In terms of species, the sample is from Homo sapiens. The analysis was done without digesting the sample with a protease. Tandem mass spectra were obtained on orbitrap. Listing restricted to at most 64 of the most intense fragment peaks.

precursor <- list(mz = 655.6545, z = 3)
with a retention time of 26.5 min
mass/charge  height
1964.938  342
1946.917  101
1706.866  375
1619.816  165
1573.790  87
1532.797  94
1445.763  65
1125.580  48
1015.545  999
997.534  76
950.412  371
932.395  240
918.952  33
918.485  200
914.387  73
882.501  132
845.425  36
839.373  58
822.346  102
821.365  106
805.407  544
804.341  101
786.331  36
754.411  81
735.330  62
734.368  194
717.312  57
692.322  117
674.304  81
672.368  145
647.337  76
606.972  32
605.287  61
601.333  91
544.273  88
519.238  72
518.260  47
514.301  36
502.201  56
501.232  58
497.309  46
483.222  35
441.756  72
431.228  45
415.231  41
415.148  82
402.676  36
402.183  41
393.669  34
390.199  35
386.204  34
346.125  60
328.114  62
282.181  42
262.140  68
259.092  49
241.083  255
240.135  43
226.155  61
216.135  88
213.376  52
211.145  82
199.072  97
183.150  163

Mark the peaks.
262.14,y(2)
519.24,y(4)
647.34,y(5)
734.37,y(6)
805.41,y(7)
918.49,y(8)
1015.55,y(9)
1445.76,y(13)
1532.80,y(14)
1619.82,y(15)
1706.87,y(16)
259.09,b(2)
346.13,b(3)
822.35,b(8)
950.41,b(9)
501.23,y(4)-H2O
997.53,y(9)-H2O
1125.58,y(10)-H2O
845.43,y(16)-NH3++
241.08,b(2)-H2O
328.11,b(3)-H2O
415.15,b(4)-H2O
717.31,b(7)-H2O
804.34,b(8)-H2O
402.68,b(8)-H2O++
932.40,b(9)-H2O
1964.94,prec
183.15,PL-CO internal
211.15,PL internal
216.14,SK internal
282.18,PLA internal
386.20,KQE internal
390.20,SSSK internal
415.23,ASKQ internal
431.23,KSSQ internal
497.31,PLASK internal
514.30,KQEK internal

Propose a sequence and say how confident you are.
  (ac)-SESSSKSSQPLASKQEKD	0.99

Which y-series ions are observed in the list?
y2, y4, y5, y6, y7, y8, y9, y13, y14, y15 and y16.

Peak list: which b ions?
b2, b3, b8 and b9.

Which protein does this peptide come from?
High mobility group protein HMG-I/HMG-Y (HMGA1, P17096), residues 2 to 19.